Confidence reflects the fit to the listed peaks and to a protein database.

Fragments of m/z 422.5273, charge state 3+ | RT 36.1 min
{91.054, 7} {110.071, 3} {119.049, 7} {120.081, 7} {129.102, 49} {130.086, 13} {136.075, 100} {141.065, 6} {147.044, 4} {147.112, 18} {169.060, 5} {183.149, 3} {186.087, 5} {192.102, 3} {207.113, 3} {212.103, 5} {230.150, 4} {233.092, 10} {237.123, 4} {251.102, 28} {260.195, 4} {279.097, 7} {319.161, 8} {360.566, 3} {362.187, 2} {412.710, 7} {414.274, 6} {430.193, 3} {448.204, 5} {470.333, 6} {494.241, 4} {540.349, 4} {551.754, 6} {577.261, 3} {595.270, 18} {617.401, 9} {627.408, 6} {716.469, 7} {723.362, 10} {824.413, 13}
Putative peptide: YDYTKFEGDK
Estimated confidence: 0.99
Next best: none
Mods: none
Calculated monoisotopic mass: 1264.5612 Da
Error: -0.9 ppm
Matched intensity: 73%
Bonds covered: 8 of 9
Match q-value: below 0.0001
Measured neutral mass: 1264.560 Da
Assignments: {"120.08": "F immonium", "129.10": "y1-H2O", "130.09": "y1-NH3", "136.08": "Y immonium", "147.11": "y1", "230.15": "int. TK", "251.10": "a2", "279.10": "b2", "319.16": "y3", "362.19": "y6++", "412.71": "y7++", "430.19": "y4-H2O", "448.20": "y4", "494.24": "y8++", "551.75": "y9++", "577.26": "y5-H2O", "595.27": "y5", "723.36": "y6", "824.41": "y7"}

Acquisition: Sample: Maribacter sp. MAR_2009_72. Experimental condition: strain: MAR_2009_72 (DSM 29384); material: cells; medium: HaHa_100V with 0.3 g/L casamino acids; treatment: galactose; dose: 2 g/L; time: harvest at OD600 0.25. Proteolytic enzyme: trypsin. MS/MS on Q Exactive HF, fragmentation by HCD.